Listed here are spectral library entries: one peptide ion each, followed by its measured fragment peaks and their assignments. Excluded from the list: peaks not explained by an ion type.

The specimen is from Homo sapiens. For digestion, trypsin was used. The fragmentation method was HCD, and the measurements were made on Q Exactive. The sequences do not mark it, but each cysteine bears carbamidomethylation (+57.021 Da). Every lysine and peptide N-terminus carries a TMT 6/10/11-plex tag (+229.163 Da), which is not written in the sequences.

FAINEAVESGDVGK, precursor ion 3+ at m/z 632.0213
120.08;2390(immonium F) 230.17;4404(tag ion) 260.09;427(SGD internal) 376.28;10000(y1+) 377.24;719(b1+) 433.30;4487(y2+) 448.28;1901(b2+) 532.37;1582(y3+)
561.36;1676(b3+) 647.39;597(y4+) 675.40;2255(b4+) 704.41;1124(y5+) 776.45;552(a5+) 791.44;912(y6+) 804.45;2998(b5+) 847.49;323(a6+)
875.48;2925(b6+) 902.48;378(y7-H2O+) 920.48;424(y7+) 974.55;455(b7+)
Est. probability: 0.90

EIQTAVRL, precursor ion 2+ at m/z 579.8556
230.17;7162(tag ion) 271.18;5037(y2-NH3+) 288.20;835(y2+) 331.22;3247(a1+) 359.21;7480(b1+) 444.30;730(a2+) 472.30;5753(b2+) 514.31;2988(b7++)
559.36;589(y5+) 572.36;707(a3+) 600.36;5459(b3+) 683.39;2382(b4-H2O+) 687.41;4686(y6+) 701.40;6081(b4+) 744.44;693(a5+) 754.43;2699(b5-H2O+)
772.44;10000(b5+) 800.50;5547(y7+) 871.51;3113(b6+)
Est. probability: 0.99

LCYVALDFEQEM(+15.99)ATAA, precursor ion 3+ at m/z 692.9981
120.08;3542(immonium F) 136.08;3416(immonium Y) 145.10;400(AT-CO internal) 155.08;287(AT-H2O internal) 157.13;985(AL-CO internal) 161.09;1213(y2+) 173.09;890(AT internal) 185.13;720(AL internal)
219.08;340(M(+15.99)A internal) 229.12;663(LD internal) 230.17;2527(tag ion) 235.11;964(DF-CO internal) 240.10;1351(EQ-H2O internal) 249.12;577(FE-CO internal) 258.11;1159(EQ internal) 259.07;767(EM(+15.99)-H2O internal)
263.10;878(DF internal) 277.09;715(EM(+15.99) internal) 277.12;613(FE internal) 300.16;1007(ALD internal) 315.26;653(a1+) 343.25;1891(b1+) 392.15;347(DFE internal) 405.14;397(QEM(+15.99) internal)
405.18;237(FEQ internal) 475.29;972(a2+) 503.28;7373(b2+) 638.35;2954(a3+) 666.35;10000(b3+) 737.42;1234(a4+) 765.42;7227(b4+) 836.45;6841(b5+)
949.54;949(b6+) 1064.56;4475(b7+) 1211.63;637(b8+) 1340.67;349(b9+)
Est. probability: 0.99

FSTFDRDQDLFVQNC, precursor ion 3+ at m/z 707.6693
120.08;2189(immonium F) 133.04;1157(immonium C(cam)) 179.05;2283(y1+) 200.14;446(VQ-CO internal) 228.13;554(VQ internal) 230.17;2820(tag ion) 244.09;477(DQ internal) 276.07;1028(y2-NH3+)
293.09;1366(y2+) 349.24;428(a1+) 377.24;654(b1+) 403.14;632(y3-H2O+) 464.27;367(b2+) 515.22;365(DRDQ internal) 549.77;1178(b7++) 565.32;450(b3+)
613.81;372(b8++) 662.31;338(b9-H2O++) 671.32;10000(b9++) 712.39;392(b4+) 727.86;3118(b10++) 801.39;3096(b11++) 827.41;1088(b5+) 850.93;584(b12++)
1081.51;510(b7-NH3+) 1324.59;541(b9-NH3+) 1341.64;566(b9+) 1454.71;428(b10+)
Est. probability: 0.99

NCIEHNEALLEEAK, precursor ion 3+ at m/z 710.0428
230.17;10000(tag ion) 244.09;647(NE internal) 315.13;539(NEA internal) 376.28;4583(y1+) 442.22;6445(b5++) 447.31;4719(y2+) 499.24;6670(b6++) 504.24;2462(b2+)
555.25;983(b7-NH3++) 563.76;7764(b7++) 576.35;2263(y3+) 589.33;728(a3+) 590.27;743(b8-H2O++) 590.76;952(b8-NH3++) 599.28;5073(b8++) 617.33;2295(b3+)
687.39;2245(y4-H2O+) 705.40;2456(y4+) 746.37;6914(b4+) 818.48;4189(y5+) 883.43;1077(b5+) 931.56;1085(y6+)
Est. probability: 0.99